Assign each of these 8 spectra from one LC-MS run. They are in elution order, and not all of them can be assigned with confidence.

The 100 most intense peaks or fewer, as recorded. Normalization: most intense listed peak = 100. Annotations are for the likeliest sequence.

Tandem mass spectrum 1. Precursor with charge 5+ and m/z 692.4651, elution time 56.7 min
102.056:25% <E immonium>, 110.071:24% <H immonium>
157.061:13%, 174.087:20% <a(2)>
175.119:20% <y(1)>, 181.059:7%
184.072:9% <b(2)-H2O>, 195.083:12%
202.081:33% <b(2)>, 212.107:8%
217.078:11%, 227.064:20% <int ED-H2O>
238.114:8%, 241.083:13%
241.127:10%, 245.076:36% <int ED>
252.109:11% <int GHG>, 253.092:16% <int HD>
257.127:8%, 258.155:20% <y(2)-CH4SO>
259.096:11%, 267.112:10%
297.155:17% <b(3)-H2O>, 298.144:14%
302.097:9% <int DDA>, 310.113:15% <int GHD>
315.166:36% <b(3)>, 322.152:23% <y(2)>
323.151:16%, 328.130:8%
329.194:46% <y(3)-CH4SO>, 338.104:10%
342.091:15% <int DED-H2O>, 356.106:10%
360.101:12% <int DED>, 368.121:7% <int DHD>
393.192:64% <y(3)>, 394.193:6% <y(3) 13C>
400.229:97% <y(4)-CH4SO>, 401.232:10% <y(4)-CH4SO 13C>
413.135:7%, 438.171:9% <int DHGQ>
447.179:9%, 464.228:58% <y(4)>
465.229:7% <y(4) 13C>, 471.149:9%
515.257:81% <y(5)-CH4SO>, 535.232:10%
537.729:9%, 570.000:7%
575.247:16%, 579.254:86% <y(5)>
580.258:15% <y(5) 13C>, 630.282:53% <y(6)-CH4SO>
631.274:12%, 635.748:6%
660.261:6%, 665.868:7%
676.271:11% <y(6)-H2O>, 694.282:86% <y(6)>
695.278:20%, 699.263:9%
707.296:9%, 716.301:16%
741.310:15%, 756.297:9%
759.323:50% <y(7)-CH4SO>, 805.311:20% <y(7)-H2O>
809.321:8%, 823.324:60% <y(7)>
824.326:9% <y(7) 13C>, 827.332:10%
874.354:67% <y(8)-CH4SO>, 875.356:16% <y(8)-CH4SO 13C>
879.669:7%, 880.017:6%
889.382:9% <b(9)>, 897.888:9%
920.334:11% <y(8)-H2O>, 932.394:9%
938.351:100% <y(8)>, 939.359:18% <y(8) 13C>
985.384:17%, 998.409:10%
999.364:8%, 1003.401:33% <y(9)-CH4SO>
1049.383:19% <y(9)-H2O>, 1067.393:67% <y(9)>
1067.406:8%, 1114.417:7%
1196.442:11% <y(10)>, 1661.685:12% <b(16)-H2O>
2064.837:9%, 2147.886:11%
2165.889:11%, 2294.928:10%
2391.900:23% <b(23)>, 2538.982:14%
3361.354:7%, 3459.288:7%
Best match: NSIAGHGHDHDHGQDTGGS[Phospho]NSTEEDEDDAAM[Oxidation]R
P(correct): 35%
Competing matches: NSIAGHGHDHDHGQDTGGSNS[Phospho]TEEDEDDAAM[Oxidation]R [35%]; NSIAGHGHDHDHGQDTGGSNST[Phospho]EEDEDDAAM[Oxidation]R [15%]
The doubt is over which residue is modified.
Precursor neutral mass: 3457.289 Da

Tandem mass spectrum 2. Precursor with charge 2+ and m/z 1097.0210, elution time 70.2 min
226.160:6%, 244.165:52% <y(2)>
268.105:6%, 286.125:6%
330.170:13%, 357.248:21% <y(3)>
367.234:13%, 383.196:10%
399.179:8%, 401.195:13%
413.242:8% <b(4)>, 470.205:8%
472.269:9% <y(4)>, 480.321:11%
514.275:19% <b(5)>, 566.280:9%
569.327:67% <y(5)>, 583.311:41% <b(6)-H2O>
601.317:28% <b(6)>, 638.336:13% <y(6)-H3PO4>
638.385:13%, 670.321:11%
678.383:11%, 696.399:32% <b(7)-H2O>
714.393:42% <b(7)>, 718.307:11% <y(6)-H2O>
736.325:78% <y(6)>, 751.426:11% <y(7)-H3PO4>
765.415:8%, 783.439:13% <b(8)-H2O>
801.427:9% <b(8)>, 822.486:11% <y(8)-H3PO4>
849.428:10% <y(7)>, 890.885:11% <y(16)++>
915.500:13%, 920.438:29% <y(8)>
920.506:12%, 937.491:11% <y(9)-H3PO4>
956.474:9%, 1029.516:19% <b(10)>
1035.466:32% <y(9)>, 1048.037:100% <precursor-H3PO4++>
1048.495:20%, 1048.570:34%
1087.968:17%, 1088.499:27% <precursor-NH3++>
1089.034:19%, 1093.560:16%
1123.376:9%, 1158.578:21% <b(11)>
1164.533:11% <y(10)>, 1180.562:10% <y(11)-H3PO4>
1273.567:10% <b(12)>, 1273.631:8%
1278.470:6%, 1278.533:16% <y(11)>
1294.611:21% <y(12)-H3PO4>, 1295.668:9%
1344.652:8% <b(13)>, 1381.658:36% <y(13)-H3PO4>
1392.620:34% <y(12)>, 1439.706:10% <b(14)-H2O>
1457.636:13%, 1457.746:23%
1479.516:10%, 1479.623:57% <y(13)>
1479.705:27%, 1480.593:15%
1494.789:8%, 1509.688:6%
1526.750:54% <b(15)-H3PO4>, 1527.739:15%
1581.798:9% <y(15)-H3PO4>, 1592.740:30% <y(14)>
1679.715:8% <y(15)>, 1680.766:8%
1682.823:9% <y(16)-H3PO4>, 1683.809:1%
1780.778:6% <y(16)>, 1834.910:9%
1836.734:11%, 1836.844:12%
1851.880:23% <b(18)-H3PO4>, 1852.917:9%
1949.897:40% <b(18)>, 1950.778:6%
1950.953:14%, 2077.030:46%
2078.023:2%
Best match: IALDTSISNNEDALS[Phospho]PDLPK
P(correct): 99%
Intensity explained: 67% | Precursor neutral mass: 2192.027 Da

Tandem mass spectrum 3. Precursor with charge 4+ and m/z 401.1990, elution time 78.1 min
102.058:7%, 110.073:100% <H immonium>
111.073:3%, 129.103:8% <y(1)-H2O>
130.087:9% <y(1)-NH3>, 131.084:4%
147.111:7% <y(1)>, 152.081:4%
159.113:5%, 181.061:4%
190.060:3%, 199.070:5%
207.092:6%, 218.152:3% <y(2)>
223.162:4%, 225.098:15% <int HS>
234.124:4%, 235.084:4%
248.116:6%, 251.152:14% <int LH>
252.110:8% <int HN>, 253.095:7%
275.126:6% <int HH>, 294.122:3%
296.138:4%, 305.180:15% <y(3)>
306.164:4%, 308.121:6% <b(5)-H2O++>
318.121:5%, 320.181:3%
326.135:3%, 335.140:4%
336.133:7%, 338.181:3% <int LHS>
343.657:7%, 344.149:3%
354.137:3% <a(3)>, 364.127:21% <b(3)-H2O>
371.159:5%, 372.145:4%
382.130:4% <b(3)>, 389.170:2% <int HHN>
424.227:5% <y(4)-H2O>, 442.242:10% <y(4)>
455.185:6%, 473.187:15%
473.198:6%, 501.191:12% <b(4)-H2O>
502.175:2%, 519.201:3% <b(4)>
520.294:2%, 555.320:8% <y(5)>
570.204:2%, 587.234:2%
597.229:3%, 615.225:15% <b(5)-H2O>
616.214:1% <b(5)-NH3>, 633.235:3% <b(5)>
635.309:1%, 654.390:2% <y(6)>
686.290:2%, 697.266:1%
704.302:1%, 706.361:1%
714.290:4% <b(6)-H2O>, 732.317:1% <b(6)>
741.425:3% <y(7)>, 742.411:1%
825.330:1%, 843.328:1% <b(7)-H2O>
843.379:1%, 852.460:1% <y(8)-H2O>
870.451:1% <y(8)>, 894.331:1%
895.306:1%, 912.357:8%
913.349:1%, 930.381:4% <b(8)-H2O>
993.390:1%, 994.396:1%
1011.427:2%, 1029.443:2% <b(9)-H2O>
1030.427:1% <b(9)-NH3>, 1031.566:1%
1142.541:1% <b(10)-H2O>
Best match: EDHHNVESVLHSAK
P(correct): 90%
Intensity explained: 63% | Precursor neutral mass: 1600.767 Da

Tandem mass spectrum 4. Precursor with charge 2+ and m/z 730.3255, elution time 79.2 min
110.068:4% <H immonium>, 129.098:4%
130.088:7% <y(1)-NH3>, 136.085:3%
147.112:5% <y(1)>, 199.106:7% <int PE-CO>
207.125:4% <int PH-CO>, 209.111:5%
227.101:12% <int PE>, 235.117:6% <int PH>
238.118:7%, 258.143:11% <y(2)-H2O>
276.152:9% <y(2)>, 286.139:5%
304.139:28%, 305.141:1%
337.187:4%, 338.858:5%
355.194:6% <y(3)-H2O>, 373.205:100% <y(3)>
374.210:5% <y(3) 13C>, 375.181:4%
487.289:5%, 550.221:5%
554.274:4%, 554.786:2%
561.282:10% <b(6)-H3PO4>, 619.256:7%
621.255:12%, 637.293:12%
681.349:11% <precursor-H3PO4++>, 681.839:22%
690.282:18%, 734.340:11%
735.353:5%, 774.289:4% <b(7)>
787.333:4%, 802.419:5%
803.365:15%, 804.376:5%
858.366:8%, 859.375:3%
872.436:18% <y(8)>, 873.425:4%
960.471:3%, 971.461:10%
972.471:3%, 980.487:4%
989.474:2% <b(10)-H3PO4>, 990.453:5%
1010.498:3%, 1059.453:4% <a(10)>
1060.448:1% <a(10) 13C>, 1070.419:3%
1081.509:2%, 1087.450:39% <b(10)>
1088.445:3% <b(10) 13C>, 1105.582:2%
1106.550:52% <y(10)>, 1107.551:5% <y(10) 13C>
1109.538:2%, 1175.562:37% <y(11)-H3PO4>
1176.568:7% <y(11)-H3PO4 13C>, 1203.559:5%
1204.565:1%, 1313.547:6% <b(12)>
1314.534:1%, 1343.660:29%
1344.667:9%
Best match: VSS[Phospho]PHADEAIPEK
P(correct): 75%
Competing matches: VS[Phospho]SPHADEAIPEK [25%]
The doubt is over which residue is modified.
Precursor neutral mass: 1458.636 Da

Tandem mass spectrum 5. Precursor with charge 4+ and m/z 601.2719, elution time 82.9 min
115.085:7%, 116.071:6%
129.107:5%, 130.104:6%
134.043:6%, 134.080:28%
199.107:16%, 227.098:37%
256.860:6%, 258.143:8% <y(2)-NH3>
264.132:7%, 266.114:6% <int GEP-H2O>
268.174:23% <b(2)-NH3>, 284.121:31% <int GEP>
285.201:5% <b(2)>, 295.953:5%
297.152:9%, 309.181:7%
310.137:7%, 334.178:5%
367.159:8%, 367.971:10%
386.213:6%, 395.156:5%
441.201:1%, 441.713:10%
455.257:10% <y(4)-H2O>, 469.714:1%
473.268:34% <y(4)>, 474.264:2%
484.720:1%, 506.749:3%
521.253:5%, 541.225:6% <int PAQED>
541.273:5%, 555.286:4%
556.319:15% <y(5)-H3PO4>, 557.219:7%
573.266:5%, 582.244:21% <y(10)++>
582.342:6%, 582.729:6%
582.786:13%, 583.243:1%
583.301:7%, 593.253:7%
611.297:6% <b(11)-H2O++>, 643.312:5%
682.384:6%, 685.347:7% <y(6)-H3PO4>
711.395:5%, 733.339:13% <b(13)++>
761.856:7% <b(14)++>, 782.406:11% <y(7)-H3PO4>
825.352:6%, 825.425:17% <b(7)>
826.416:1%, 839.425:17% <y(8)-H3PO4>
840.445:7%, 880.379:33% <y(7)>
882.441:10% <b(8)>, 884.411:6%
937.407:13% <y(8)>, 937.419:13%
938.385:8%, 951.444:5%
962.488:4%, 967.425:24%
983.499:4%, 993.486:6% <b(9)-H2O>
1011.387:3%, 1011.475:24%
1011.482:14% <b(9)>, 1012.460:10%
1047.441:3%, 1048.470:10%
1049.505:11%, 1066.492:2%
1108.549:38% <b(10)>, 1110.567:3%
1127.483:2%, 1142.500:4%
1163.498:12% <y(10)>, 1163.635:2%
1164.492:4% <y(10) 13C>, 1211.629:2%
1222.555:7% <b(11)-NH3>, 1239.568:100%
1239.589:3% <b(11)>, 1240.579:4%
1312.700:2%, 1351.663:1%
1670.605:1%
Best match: KRPAQEDGEPMPEGPET[Phospho]PTQK
P(correct): 98%
Intensity explained: 41% | Precursor neutral mass: 2401.058 Da

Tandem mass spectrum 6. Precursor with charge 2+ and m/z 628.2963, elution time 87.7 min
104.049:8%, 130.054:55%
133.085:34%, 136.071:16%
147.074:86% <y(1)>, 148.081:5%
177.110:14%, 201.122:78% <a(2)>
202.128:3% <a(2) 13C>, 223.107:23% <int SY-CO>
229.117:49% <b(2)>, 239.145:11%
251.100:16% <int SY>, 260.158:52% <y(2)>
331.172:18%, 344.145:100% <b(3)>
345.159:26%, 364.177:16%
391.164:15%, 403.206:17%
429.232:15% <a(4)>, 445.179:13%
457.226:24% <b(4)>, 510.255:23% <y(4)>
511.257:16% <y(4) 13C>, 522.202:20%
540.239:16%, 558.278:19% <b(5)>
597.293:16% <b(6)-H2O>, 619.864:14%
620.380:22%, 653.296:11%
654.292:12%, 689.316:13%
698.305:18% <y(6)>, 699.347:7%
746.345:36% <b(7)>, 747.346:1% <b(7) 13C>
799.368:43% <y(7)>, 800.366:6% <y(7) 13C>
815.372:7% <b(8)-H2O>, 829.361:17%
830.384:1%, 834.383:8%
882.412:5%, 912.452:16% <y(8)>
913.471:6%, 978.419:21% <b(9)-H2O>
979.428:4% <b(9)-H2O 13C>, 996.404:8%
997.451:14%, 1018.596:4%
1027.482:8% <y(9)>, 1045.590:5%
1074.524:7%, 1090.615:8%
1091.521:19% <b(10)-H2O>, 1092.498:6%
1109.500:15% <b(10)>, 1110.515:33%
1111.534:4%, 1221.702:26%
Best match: DLDITGMSYIQ
P(correct): 99%
Intensity explained: 58% | Precursor neutral mass: 1254.578 Da

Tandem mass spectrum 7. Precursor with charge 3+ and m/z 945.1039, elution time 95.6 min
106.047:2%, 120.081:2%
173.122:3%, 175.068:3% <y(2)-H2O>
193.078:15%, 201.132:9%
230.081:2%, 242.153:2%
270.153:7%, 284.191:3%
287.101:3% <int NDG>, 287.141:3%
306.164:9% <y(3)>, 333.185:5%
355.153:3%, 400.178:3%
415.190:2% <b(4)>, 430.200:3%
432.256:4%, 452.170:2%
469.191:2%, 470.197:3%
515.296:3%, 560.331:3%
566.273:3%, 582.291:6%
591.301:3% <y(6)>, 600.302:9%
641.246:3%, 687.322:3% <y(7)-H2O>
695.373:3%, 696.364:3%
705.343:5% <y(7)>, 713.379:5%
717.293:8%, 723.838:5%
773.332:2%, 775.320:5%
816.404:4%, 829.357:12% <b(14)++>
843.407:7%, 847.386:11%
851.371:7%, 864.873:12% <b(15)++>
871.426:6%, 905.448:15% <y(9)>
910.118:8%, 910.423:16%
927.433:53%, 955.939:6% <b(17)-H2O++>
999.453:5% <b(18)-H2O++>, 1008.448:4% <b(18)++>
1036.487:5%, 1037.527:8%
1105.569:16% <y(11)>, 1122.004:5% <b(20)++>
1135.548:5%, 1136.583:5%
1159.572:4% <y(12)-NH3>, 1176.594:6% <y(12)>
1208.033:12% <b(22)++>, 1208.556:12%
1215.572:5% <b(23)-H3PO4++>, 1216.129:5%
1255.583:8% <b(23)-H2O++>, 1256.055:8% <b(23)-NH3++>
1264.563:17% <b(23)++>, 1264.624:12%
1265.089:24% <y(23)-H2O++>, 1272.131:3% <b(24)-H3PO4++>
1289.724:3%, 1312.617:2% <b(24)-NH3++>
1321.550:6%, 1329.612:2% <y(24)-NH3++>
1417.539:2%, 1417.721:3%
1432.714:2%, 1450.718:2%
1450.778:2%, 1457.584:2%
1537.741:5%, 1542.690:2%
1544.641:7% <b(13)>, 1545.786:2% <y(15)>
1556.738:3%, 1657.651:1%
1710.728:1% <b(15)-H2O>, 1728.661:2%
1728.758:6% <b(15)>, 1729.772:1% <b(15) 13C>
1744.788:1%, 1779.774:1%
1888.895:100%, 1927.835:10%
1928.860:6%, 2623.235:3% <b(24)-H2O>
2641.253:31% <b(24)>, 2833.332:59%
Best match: SAQQHTNQS[Phospho]PEQQLASLSLNDGLISS
P(correct): 85%
Intensity explained: 33% | Precursor neutral mass: 2832.290 Da

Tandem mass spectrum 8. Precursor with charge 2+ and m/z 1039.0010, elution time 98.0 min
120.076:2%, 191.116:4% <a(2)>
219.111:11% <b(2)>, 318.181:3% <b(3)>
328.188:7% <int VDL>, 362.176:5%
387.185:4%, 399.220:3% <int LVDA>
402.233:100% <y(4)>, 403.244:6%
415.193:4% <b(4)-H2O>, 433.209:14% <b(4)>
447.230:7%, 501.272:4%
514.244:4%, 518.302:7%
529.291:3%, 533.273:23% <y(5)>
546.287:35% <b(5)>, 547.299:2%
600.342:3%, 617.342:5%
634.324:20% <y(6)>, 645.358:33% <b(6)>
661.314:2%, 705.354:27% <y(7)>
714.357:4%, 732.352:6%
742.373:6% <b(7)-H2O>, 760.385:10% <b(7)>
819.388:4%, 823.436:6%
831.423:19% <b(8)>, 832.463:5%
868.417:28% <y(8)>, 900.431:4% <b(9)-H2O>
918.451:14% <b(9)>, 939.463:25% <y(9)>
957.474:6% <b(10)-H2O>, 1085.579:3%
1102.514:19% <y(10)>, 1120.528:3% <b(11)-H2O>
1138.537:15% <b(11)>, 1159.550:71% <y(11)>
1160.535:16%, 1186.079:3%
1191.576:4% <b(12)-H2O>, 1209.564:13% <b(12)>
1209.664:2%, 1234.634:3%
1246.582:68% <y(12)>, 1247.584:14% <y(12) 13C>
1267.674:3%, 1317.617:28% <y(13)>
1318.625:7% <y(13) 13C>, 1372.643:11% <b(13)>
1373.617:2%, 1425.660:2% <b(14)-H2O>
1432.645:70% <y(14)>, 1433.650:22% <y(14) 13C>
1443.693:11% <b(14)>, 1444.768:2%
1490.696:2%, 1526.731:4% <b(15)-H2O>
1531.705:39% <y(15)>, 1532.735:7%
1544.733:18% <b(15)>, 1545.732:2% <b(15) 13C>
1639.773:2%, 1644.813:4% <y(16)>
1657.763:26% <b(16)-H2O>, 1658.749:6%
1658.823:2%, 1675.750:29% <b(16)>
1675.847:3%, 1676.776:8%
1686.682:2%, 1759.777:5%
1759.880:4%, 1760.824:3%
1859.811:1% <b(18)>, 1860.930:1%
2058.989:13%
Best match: AFVDLVDASGYAYATMPSAK
P(correct): 99%
Intensity explained: 84% | Precursor neutral mass: 2075.987 Da

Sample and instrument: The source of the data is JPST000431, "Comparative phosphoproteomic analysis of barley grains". The study asks how abscisic acid signalling through protein phosphorylation changes during after-ripening, when barley seed dormancy is lost. Phosphoproteomes of embryos from barley grains were compared. Experimental condition: organism: Hordeum vulgare; material: seed embryo; extract: phosphopeptide enrichment (HAMMOC). The digesting enzyme was trypsin. Spectra were acquired on TripleTOF 5600.